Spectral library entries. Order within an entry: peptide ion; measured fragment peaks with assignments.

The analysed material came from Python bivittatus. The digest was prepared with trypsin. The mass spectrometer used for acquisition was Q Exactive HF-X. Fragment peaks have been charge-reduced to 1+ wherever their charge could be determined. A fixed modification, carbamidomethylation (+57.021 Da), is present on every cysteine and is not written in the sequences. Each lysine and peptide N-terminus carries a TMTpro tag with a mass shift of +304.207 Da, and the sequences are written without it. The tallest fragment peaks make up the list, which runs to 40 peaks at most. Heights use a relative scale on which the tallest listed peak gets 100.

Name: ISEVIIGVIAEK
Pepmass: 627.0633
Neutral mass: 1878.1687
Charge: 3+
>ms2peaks
mz 1115.698 abund 7.68 [b_8]
mz 1016.631 abund 51.42 [b_7]
mz 959.609 abund 22.44 [b_6]
mz 920.574 abund 6.25 [y_6]
mz 846.525 abund 100.00 [b_5]
mz 828.514 abund 3.99 [b_5-H2O]
mz 818.532 abund 2.26 [a_5]
mz 764.483 abund 20.91 [y_4]
mz 763.501 abund 2.20
mz 733.441 abund 90.67 [b_4]
mz 732.441 abund 2.37
mz 705.447 abund 3.85 [a_4]
mz 692.462 abund 2.99
mz 651.399 abund 56.54 [y_3]
mz 634.373 abund 29.57 [b_3]
mz 580.363 abund 39.23 [y_2]
mz 573.968 abund 2.44
mz 564.404 abund 6.53
mz 562.352 abund 4.82 [y_2-H2O]
mz 505.330 abund 3.29 [b_2]
mz 494.820 abund 2.56
mz 451.320 abund 46.26 [y_1]
mz 418.299 abund 7.15 [b_1]
mz 388.288 abund 2.81
mz 363.186 abund 2.14
mz 361.188 abund 3.63
mz 323.225 abund 2.87
mz 305.214 abund 6.87 [cleaved tag]
mz 284.196 abund 5.65 [int. IIG]
mz 270.181 abund 5.58 [int. IGV]
mz 233.181 abund 2.04
mz 230.170 abund 6.54
mz 227.175 abund 1.97 [int. II]
mz 185.165 abund 3.78
mz 185.128 abund 3.69 [int. IA]
mz 171.113 abund 2.98 [int. IG]
mz 157.134 abund 3.33 [int. IA-CO]
mz 136.076 abund 4.76
mz 120.081 abund 4.13
mz 110.072 abund 2.56
$$$$
Estimated confidence: 0.99

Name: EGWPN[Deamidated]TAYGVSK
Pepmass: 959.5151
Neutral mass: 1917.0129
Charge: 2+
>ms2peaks
mz 2247.108 abund 54.02
mz 2243.090 abund 28.38
mz 2081.014 abund 19.72
mz 1919.161 abund 14.63
mz 1762.902 abund 92.63
mz 1757.885 abund 37.05
mz 1744.887 abund 10.83
mz 1484.865 abund 12.36
mz 1241.671 abund 100.00 [y_9]
mz 1223.661 abund 9.16 [y_9-H2O]
mz 1145.622 abund 23.22
mz 1085.546 abund 16.38
mz 1081.599 abund 9.17
mz 1029.591 abund 70.92 [y_7]
mz 951.015 abund 9.21
mz 928.544 abund 18.39 [y_6]
mz 889.438 abund 49.47 [b_5]
mz 863.459 abund 15.57
mz 858.508 abund 12.08 [y_5 isotope]
mz 857.505 abund 11.76 [y_5]
mz 694.443 abund 26.03 [y_4]
mz 677.358 abund 79.27 [b_3]
mz 649.363 abund 69.74 [a_3]
mz 638.384 abund 13.07
mz 539.316 abund 17.24
mz 538.352 abund 41.84 [y_2]
mz 491.279 abund 34.07 [b_2]
mz 451.320 abund 57.44 [y_1]
mz 434.257 abund 38.17 [b_1]
mz 418.299 abund 15.21
mz 406.298 abund 9.44
mz 406.263 abund 12.24 [a_1]
mz 388.290 abund 18.64
mz 323.225 abund 29.02
mz 305.215 abund 34.81 [cleaved tag]
mz 233.180 abund 16.14
mz 230.170 abund 39.67
mz 209.616 abund 15.52
mz 174.160 abund 10.50
mz 138.055 abund 10.55
$$$$
Estimated confidence: 0.99